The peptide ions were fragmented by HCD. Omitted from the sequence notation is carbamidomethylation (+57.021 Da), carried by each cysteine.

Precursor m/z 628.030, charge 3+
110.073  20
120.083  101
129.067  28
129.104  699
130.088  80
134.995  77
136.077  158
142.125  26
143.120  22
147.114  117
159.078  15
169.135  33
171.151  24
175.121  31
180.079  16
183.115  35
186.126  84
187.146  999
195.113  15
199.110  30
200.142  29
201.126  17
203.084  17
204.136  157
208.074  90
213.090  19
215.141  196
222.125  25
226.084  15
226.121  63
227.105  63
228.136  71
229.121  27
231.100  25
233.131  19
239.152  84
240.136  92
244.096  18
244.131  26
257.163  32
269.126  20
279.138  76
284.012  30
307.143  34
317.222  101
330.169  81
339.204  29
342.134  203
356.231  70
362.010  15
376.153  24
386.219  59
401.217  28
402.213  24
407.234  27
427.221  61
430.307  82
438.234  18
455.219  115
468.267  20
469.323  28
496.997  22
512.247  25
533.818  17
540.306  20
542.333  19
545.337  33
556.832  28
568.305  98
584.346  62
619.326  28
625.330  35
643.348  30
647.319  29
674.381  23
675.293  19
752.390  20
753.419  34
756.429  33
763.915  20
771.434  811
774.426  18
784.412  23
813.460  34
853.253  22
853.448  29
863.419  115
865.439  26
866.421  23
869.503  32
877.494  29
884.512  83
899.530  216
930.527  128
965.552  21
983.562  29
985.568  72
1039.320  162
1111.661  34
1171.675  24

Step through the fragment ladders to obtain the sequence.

Since the precursor at m/z 628.030 has charge 3+, its neutral mass is 1881.068 Da.

y series, C-terminal residue first, counted from water plus a proton (19.018):
y1 147.114: +128.096 = K
y2 204.136: +57.022 = G
y3 317.222: +113.086 = L/I
y4 430.307: +113.085 = L/I
y5 545.337: +115.030 = D
y6 674.381: +129.044 = E
y7 771.434: +97.053 = P
y8 884.512: +113.078 = L/I
y9 985.568: +101.056 = T
Remaining mass between the last y ion and MH+: 896.51 = a gap that this step does not resolve

b series, N-terminal residue first, counted from a proton (1.007):
b2 257.163: +256.156 = a gap that could be K + Q
b3 356.231: +99.068 = V
b4 469.323: +113.092 = L/I
b5 584.346: +115.023 = D
b? 1111.661: +527.315 = a gap that this step does not resolve

From b 584.346, y 985.568 and the neutral mass: 313.17 = a gap that this step does not resolve

Reading, N- to C-terminus: <256.156>VLD<313.17>TLPEDLLGK (unresolved stretches are given as masses). L stands for leucine or isoleucine, which have the same mass.

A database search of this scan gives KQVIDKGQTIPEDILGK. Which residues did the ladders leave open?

The gap of 256.156 is KQ, calculated 256.154.
The gap of 313.17 is KGQ, calculated 313.175.
Peptide mass: 1881.057 Da (calculated).

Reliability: secure
Fragment assignments:
129.104: y1-H2O
130.088: y1-NH3
147.114: y1
186.126: y2-H2O
204.136: y2
239.152: b2-H2O
240.136: b2-NH3
257.163: b2
317.222: y3
339.204: b3-NH3
342.134: int PED
356.231: b3
386.219: y7²⁺
430.307: y4
455.219: int IPED
469.323: b4
545.337: y5
568.305: int PEDIL
584.346: b5
674.381: y6
753.419: y7-H2O
771.434: y7
774.426: b14-H2O²⁺
813.460: y15²⁺
877.494: y16²⁺
884.512: y8
985.568: y9
1111.661: b10